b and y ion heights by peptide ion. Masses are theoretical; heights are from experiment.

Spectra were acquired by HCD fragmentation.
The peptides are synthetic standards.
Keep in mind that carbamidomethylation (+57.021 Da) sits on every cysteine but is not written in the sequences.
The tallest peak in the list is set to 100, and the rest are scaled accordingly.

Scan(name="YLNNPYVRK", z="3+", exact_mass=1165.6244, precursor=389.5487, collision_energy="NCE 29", peaks=[(147.113, 61, "y1"), (277.155, 15, "b2"), (303.214, 8, "y2"), (331.703, 35, "y5++"), (388.724, 11, "y6++"), (391.198, 8, "b3"), (402.282, 35, "y3"), (445.746, 20, "y7++"), (502.288, 28, "y8++"), (505.241, 9, "b4"), (565.346, 25, "y4"), (662.398, 100, "y5"), (776.441, 20, "y6"), (890.484, 8, "y7")])

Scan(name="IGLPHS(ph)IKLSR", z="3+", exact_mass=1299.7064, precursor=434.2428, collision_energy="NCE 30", peaks=[(171.113, 38, "b2"), (175.119, 13, "y1"), (262.151, 6, "y2"), (284.197, 6, "b3"), (375.235, 11, "y3"), (503.330, 11, "y4"), (509.266, 100, "y8++"), (565.808, 3, "y9++"), (594.318, 30, "y10++"), (616.414, 9, "y5"), (783.412, 12, "y6"), (1017.524, 3, "y8")])

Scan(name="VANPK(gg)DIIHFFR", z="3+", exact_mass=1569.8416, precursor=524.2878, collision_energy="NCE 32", peaks=[(171.113, 17, "b2"), (175.119, 4, "y1"), (285.156, 4, "b3"), (303.661, 5, "y4++"), (322.187, 5, "y2"), (416.745, 2, "y6++"), (469.256, 13, "y3"), (474.259, 2, "y7++"), (595.327, 8, "y8++"), (606.315, 20, "y4"), (643.854, 100, "y9++"), (700.875, 12, "y10++"), (719.399, 10, "y5"), (736.394, 4, "y11++"), (832.483, 6, "y6"), (947.510, 16, "y7"), (1189.648, 4, "y8"), (1286.700, 1, "y9")])

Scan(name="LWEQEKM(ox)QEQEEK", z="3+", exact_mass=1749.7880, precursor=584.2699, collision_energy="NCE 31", peaks=[(147.113, 16, "y1"), (276.155, 17, "y2"), (300.171, 40, "b2"), (405.198, 7, "y3"), (429.213, 2, "b3"), (533.257, 18, "y4"), (557.272, 4, "b4"), (597.769, 10, "y9++"), (661.798, 17, "y10++"), (662.299, 19, "y5"), (686.314, 9, "b5"), (726.320, 100, "y11++"), (790.358, 12, "y6"), (819.359, 64, "y12++"), (937.393, 12, "y7"), (1065.488, 7, "y8"), (1194.531, 6, "y9")])

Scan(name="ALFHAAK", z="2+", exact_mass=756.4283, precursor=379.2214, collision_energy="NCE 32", peaks=[(147.113, 62, "y1"), (185.128, 38, "b2"), (213.627, 18, "y4++"), (218.150, 20, "y2"), (287.161, 19, "y5++"), (289.187, 70, "y3"), (343.703, 18, "y6++"), (426.246, 64, "y4"), (469.256, 11, "b4"), (540.293, 12, "b5"), (573.314, 100, "y5"), (686.398, 10, "y6")])

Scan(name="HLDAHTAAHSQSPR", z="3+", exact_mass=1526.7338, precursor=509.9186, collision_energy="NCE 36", peaks=[(175.119, 7, "y1"), (251.150, 42, "b2"), (272.172, 7, "y2"), (287.640, 16, "b5++"), (338.164, 26, "b6++"), (356.180, 38, "y6++"), (366.177, 7, "b3"), (373.683, 9, "b7++"), (437.214, 22, "b4"), (477.731, 8, "b9++"), (487.262, 19, "y4"), (546.271, 19, "y10++"), (574.294, 100, "y5"), (581.789, 6, "y11++"), (639.303, 21, "y12++"), (695.845, 8, "y13++"), (711.353, 58, "y6"), (746.358, 6, "b7"), (782.390, 47, "y7"), (817.395, 7, "b8"), (853.427, 46, "y8"), (954.475, 49, "y9")])

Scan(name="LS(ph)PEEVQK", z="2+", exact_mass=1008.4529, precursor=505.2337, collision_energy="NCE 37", peaks=[(147.113, 68, "y1"), (275.171, 96, "y2"), (281.090, 54, "b2"), (365.193, 42, "y6++"), (374.240, 87, "y3"), (503.282, 82, "y4"), (632.325, 100, "y5"), (729.378, 83, "y6"), (896.376, 2, "y7")])

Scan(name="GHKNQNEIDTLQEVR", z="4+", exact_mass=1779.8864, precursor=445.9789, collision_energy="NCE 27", peaks=[(175.119, 13, "y1"), (195.088, 7, "b2"), (266.148, 5, "y4++"), (274.187, 23, "y2"), (322.690, 2, "y5++"), (379.848, 4, "b10+++"), (403.230, 41, "y3"), (404.688, 8, "b7++"), (437.226, 2, "b4"), (461.230, 14, "b8++"), (518.744, 40, "b9++"), (531.289, 100, "y4"), (565.284, 2, "b5"), (569.268, 52, "b10++"), (625.810, 5, "b11++"), (644.373, 2, "y5"), (679.327, 1, "b6"), (808.370, 3, "b7"), (921.454, 2, "b8"), (1036.481, 1, "b9")])

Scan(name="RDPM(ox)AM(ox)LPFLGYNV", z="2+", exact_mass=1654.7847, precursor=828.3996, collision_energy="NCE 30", peaks=[(232.129, 57, "y2"), (272.135, 14, "b2"), (395.193, 9, "y3"), (424.194, 17, "b7++"), (452.214, 6, "y4"), (472.720, 28, "b8++"), (516.224, 6, "b4"), (546.254, 29, "b9++"), (565.298, 8, "y5"), (587.261, 7, "b5"), (602.796, 22, "b10++"), (631.307, 29, "b11++"), (712.366, 4, "y6"), (712.839, 6, "b12++"), (734.296, 25, "b6"), (769.860, 4, "b13++"), (809.419, 25, "y7"), (847.380, 100, "b7"), (1091.501, 58, "b9"), (1140.576, 18, "y10"), (1204.585, 47, "b10"), (1261.607, 45, "b11"), (1424.670, 18, "b12")])

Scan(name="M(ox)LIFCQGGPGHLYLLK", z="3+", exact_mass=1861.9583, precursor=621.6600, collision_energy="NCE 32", peaks=[(147.113, 71, "y1"), (187.144, 2, "y3++"), (260.197, 51, "y2"), (261.127, 96, "b2"), (373.281, 26, "y3"), (374.211, 100, "b3"), (393.747, 9, "y6++"), (422.258, 3, "y7++"), (470.784, 26, "y8++"), (499.295, 11, "y9++"), (521.279, 7, "b4"), (527.806, 19, "y10++"), (536.344, 34, "y4"), (591.835, 16, "y11++"), (607.776, 4, "b11++"), (649.428, 23, "y5"), (664.318, 7, "b12++"), (671.850, 67, "y12++"), (745.385, 71, "y13++"), (786.487, 13, "y6"), (801.927, 23, "y14++"), (843.509, 12, "y7"), (858.469, 4, "y15++"), (940.561, 44, "y8"), (997.583, 29, "y9"), (1054.604, 68, "y10"), (1182.663, 18, "y11"), (1214.545, 2, "b11"), (1342.694, 13, "y12"), (1489.762, 3, "y13")])

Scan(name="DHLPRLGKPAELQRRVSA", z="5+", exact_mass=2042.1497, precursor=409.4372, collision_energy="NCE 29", peaks=[(177.087, 4, "y2"), (253.093, 73, "b2"), (306.515, 4, "b8+++"), (310.169, 6, "b5++"), (338.866, 5, "b9+++"), (358.712, 2, "y6++"), (362.545, 3, "b10+++"), (366.177, 22, "b3"), (366.711, 2, "b6++"), (376.216, 88, "y10+++"), (395.222, 100, "b7++"), (415.254, 22, "y7++"), (459.269, 21, "b8++"), (475.616, 3, "y13+++"), (479.775, 62, "y8++"), (507.796, 5, "b9++"), (515.294, 90, "y9++"), (543.314, 3, "b10++"), (560.001, 31, "y15+++"), (563.820, 76, "y10++"), (656.378, 3, "y12++")])

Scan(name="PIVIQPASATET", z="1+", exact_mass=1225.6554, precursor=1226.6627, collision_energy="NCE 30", peaks=[(211.144, 56, "b2"), (310.213, 100, "b3"), (423.297, 41, "b4"), (551.355, 43, "b5"), (648.408, 5, "b6"), (676.315, 100, "y7"), (719.445, 8, "b7"), (804.373, 11, "y8"), (806.477, 6, "b8"), (877.514, 4, "b9")])

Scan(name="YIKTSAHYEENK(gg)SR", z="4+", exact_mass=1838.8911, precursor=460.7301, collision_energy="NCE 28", peaks=[(175.119, 12, "y1"), (252.648, 7, "y3++"), (262.151, 100, "y2"), (277.155, 14, "b2"), (309.670, 2, "y4++"), (365.182, 2, "b9+++"), (374.191, 1, "y5++"), (392.851, 1, "y8+++"), (401.216, 11, "b7++"), (405.250, 1, "b3"), (438.712, 1, "y6++"), (446.210, 2, "b11+++"), (479.224, 2, "y11+++"), (482.748, 4, "b8++"), (504.289, 11, "y3"), (506.297, 1, "b4"), (520.244, 4, "y7++"), (521.922, 24, "y12+++"), (526.923, 4, "b12+++"), (547.269, 13, "b9++"), (559.617, 4, "y13+++"), (588.773, 3, "y8++"), (611.791, 16, "b10++"), (618.332, 4, "y4"), (624.292, 1, "y9++"), (664.366, 3, "b6"), (667.808, 3, "y10++"), (668.812, 11, "b11++"), (718.332, 11, "y11++"), (747.374, 3, "y5"), (782.379, 2, "y12++"), (801.425, 3, "b7"), (876.417, 2, "y6"), (1039.480, 1, "y7")])

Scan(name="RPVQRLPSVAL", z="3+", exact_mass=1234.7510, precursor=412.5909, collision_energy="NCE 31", peaks=[(132.102, 68, "y1"), (203.139, 22, "y2"), (254.161, 2, "b2"), (319.198, 16, "b5++"), (353.230, 3, "b3"), (375.740, 9, "b6++"), (424.267, 4, "b7++"), (467.783, 100, "b8++"), (481.288, 3, "b4"), (517.317, 63, "b9++"), (552.835, 40, "b10++"), (750.473, 2, "b6"), (934.558, 5, "b8"), (1033.626, 2, "b9")])